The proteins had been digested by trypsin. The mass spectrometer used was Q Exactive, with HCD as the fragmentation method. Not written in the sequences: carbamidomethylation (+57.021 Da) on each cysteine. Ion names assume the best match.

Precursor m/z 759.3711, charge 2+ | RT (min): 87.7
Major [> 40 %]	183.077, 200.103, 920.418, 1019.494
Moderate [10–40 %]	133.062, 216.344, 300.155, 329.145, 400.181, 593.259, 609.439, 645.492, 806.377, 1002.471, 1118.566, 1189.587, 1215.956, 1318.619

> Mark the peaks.
133.06: y1
183.08: b2-NH3
200.10: b2
300.16: int(EAV)
329.15: b3
400.18: b4
593.26: y5
806.38: y7
920.42: y8
1002.47: y9-NH3
1019.49: y9
1118.57: y10
1189.59: y11
1318.62: y12

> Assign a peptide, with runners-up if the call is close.
AQEAVVNGRPFSEN, confident